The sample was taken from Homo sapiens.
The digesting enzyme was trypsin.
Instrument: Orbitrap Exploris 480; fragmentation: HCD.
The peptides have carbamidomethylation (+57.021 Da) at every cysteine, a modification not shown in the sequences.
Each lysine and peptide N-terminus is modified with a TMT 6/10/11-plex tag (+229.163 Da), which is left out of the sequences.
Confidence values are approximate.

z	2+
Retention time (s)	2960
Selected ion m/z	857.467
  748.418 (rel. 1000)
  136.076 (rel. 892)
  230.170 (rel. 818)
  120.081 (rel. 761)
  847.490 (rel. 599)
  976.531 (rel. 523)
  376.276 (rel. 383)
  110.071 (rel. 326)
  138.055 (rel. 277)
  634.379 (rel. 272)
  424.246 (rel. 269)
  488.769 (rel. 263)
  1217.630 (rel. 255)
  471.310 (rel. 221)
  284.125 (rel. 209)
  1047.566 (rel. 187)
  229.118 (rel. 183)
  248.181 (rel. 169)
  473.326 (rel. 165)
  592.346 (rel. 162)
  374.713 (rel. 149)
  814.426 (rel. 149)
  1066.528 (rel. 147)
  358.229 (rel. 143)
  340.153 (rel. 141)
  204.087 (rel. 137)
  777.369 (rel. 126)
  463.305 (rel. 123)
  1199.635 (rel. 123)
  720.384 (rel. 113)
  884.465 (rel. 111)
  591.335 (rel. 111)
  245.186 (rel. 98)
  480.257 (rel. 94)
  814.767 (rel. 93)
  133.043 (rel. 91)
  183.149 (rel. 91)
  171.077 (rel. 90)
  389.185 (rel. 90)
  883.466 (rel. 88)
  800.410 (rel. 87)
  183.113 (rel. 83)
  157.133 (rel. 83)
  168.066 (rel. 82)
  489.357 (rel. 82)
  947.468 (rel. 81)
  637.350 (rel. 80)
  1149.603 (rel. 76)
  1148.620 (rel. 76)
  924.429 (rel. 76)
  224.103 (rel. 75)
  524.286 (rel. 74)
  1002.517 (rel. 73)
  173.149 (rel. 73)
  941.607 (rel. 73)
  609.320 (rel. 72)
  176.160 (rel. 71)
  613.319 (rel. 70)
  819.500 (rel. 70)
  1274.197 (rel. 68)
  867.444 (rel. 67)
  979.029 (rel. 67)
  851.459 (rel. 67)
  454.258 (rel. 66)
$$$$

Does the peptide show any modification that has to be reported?
No, there is none to report.

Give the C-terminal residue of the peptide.
Leucine or isoleucine, L/I.

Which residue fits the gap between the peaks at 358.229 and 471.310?
The match is leucine or isoleucine (L/I): gap 113.081, residue mass 113.084.

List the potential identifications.
QLYNVEATSYALL (almost certain, 99%)

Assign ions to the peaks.
136.076  Imm-Y
230.170  cleaved tag
245.186  y2
358.229  b1
471.310  b2
634.379  b3
720.384  y7-H2O
748.418  b4
847.490  b5
867.444  y8
976.531  b6
1047.566  b7
1148.620  b8
1217.630  b9-H2O

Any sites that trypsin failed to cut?
None.

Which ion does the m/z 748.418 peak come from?
mz=748.418; ion=b4; description=the first 4 residues (QLYN), charge 1+